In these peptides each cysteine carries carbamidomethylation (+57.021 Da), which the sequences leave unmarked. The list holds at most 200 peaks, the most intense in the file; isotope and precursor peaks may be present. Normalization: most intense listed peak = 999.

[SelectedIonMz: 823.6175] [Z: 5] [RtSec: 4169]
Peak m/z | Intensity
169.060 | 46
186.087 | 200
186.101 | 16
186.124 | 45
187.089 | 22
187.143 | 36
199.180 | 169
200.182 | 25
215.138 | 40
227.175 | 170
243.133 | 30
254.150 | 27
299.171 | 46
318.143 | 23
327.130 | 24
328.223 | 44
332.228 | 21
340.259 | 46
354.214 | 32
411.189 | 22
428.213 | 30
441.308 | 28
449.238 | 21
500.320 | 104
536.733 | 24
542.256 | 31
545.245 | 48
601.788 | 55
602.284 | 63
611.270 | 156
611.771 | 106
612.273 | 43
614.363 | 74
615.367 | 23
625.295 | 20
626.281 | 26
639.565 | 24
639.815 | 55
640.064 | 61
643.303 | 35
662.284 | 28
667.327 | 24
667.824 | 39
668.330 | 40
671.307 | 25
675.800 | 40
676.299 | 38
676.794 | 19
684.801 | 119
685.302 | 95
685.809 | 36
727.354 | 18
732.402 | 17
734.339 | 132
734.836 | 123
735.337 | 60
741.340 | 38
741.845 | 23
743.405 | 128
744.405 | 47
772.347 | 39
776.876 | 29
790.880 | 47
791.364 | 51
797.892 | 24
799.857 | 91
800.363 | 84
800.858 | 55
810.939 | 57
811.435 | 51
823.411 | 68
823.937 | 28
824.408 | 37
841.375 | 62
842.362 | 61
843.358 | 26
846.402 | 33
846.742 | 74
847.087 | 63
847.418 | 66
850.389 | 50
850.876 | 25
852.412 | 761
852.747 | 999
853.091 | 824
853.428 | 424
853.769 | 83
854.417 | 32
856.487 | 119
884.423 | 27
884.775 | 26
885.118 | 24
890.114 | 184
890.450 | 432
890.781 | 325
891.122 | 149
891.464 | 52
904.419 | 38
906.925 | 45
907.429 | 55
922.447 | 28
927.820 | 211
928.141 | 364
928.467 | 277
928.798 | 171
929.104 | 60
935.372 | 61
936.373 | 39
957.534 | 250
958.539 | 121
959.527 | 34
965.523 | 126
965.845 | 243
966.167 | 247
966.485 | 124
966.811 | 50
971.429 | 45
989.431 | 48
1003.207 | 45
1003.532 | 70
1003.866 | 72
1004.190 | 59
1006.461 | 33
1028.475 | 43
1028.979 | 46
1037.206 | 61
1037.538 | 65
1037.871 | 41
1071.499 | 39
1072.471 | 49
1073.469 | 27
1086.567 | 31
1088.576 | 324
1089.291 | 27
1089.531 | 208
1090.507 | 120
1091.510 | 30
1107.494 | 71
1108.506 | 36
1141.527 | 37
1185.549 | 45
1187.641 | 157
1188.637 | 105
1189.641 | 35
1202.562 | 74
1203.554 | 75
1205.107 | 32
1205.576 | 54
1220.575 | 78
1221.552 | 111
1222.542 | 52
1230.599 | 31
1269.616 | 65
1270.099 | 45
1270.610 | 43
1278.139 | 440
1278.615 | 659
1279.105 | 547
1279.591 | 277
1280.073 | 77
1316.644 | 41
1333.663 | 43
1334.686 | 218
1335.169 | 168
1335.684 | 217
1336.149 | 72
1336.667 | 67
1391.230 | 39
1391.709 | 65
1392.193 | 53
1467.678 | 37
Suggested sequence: ANIENTESFTLLIIPECNRYDTGKFVMTIENPAGKK
Estimated probability: 99%
Mods: only the fixed ones | Formula: C181H289N47O58S2 | Precursor error: -1.0 ppm | Share of listed intensity explained: 44% | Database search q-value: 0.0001 | Protein: Titin (Ttn, A2ASS6) | Location: 22610-22645 | Species: Mus musculus | Neutral mass: 4113.051 Da | Residues whose order the peaks leave open: A1-N2, S8-F9, P15-D21, T22-F25, P32-A33, G34-K36
Annotation:
- b2-NH3, 169.06
- b2, 186.09
- int(GK), 186.12
- b2 isotope, 187.09
- int(TL-CO), 187.14
- int(LL-CO), 199.18
- int(LL-CO) isotope, 200.18
- int(TL), 215.14
- int(LL), 227.18
- int(IE), 243.13
- b3, 299.17
- int(TLL), 328.22
- y3, 332.23
- int(LLI), 340.26
- int(PAGK), 354.21
- b4-NH3, 411.19
- b4, 428.21
- int(TLLI), 441.31
- int(SFTL), 449.24
- y5, 500.32
- b5, 542.26
- y6, 614.36
- y6 isotope, 615.37
- b6-H2O, 625.30
- b6-NH3, 626.28
- b6, 643.30
- y7, 743.41
- y7 isotope, 744.41
- b7, 772.35
- y15++, 810.94
- y15++ isotope, 811.44
- b8-H2O, 841.38
- b8-NH3, 842.36
- b8-NH3 isotope, 843.36
- y22+++, 852.41
- y22+++ isotope, 852.75
- y8, 856.49
- y23+++, 890.11
- y23+++ isotope, 890.45
- y23+++ 2nd isotope, 890.78
- y23+++ 3rd isotope, 891.12
- y24+++, 927.82
- y9, 957.53
- y9 isotope, 958.54
- b9-NH3, 989.43
- y26+++, 1003.21
- y26+++ isotope, 1003.53
- y26+++ 2nd isotope, 1003.87
- b9, 1006.46
- y10, 1088.58
- b10, 1107.49
- b10 isotope, 1108.51
- y11, 1187.64
- y11 isotope, 1188.64
- y11 2nd isotope, 1189.64
- b11-H2O, 1202.56
- b11-NH3, 1203.55
- b31+++, 1205.58
- b11, 1220.58
- y22-NH3++, 1269.62
- y22++, 1278.14
- b12-NH3, 1316.64
- b12, 1333.66
- y23++, 1334.69
- y24++, 1391.23

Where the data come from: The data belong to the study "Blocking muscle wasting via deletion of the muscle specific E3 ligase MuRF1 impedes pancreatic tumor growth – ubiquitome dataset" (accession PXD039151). This one is from Mus musculus. Recorded for this sample: material: tibialis anterior muscle (pooled); extract: diGly (K-ε-GG) ubiquitin remnant peptide enrichment. Protease used: trypsin. Fragment spectra were generated by HCD and measured on Orbitrap Fusion Lumos.